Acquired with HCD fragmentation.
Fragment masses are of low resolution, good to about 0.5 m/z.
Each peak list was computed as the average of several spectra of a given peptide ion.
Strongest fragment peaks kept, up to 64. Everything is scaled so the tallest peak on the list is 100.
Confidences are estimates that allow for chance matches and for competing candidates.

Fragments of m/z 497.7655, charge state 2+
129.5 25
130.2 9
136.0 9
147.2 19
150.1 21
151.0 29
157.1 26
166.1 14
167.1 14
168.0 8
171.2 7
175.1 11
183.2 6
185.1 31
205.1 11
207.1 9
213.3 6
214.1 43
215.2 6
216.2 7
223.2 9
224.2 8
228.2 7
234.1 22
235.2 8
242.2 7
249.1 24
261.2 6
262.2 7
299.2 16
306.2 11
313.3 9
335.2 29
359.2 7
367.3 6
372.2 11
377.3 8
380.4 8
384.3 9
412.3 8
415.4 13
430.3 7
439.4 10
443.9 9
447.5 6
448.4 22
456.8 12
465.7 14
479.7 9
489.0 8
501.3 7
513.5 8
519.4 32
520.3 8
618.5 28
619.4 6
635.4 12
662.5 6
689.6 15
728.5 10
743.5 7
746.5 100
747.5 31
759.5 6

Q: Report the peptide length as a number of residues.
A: It has 10 residues.

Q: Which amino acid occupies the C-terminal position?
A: Lysine (K).

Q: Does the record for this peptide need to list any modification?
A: Yep: oxidation on M2.

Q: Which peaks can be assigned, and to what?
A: 147.2 y1 +K, 234.1 y2 +S, 335.2 y3 +T, 448.4 y4 +L, 519.4 y5 +A, 618.5 y6 +V, 689.6 y7 +A, 746.5 y8 +G, 447.5 y9²⁺ +M[Oxidation], 249.1 b2 +TM[Oxidation], 306.2 b3 +G, 377.3 b4 +A, 130.2 y1-NH3, 216.2 y2-H2O, 430.3 y4-H2O, 501.3 y5-H2O, 728.5 y8-H2O, 359.2 b4-H2O, 743.5 b8-H2O, 489.0 precursor-H2O²⁺, 520.3 y5 13C, 619.4 y6 13C, 747.5 y8 13C

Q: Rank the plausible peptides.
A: TM[Oxidation]GAVALTSK, 0.99

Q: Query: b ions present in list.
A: b2, b3 and b4.

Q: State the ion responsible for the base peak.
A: What appears at m/z 746.5 is y8, namely the last 8 residues (GAVALTSK), charge 1+.

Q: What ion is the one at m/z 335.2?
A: The identity of the m/z 335.2 peak is y3: the last 3 residues (TSK), charge 1+.

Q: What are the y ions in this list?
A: y1, y2, y3, y4, y5, y6, y7, y8 and y9.